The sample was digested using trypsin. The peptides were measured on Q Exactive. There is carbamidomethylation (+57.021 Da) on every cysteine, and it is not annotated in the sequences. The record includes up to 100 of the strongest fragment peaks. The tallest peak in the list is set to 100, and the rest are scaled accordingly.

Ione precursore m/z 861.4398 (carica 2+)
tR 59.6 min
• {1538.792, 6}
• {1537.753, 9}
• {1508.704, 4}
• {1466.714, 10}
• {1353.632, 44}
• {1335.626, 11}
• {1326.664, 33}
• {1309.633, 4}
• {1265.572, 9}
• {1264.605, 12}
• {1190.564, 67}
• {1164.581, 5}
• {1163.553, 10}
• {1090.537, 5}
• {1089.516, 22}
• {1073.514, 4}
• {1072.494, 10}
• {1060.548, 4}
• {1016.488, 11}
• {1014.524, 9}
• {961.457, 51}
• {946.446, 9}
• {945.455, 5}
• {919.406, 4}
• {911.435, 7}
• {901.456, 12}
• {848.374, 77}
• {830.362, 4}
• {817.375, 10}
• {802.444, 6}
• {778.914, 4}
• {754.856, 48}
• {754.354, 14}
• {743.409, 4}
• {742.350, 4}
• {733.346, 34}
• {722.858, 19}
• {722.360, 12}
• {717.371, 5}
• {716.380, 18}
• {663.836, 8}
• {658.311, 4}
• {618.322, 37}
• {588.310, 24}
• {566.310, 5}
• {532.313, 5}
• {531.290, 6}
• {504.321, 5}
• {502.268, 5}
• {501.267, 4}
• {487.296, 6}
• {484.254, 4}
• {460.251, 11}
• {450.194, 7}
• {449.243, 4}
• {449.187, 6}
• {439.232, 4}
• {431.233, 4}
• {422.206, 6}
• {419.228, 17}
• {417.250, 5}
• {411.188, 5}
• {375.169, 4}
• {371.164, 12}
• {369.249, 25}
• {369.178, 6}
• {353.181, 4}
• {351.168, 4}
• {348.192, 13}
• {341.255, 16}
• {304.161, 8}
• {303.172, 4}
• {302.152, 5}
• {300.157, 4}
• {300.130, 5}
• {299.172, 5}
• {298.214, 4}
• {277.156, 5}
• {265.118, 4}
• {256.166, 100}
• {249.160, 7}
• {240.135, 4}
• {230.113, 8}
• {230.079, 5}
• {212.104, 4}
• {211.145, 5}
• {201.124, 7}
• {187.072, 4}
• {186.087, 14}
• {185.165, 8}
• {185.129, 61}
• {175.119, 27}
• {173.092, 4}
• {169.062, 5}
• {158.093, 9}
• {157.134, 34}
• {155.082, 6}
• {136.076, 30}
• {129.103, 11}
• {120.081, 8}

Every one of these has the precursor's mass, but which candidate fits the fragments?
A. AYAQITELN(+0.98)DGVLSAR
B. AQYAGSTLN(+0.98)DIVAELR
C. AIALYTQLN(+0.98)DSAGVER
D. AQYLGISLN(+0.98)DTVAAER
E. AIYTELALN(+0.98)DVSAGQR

The answer is C.

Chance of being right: 0.99
Peak labels:
b3 256.166
y8 848.374
y11 1190.564
b2 185.129
y9 961.457
y12 1353.632
y6 618.322
y7 733.346
a2 157.134
imm(Y) 136.076
y1 175.119
b4 369.249
y10 1089.516
a4 341.255
int ALY 348.192
y4 460.251
y12-H2O 1335.626
y10-NH3 1072.494
y13 1466.714
y14 1537.753
y1-NH3 158.093
y2 304.161
int TQ 230.113
int LY-CO 249.160
y5 531.290
a5 504.321
b5 532.313
int LY 277.156
int TQ-H2O 212.104
b7-H2O 743.409
int IAL 298.214
int YT 265.118
y8-H2O 830.362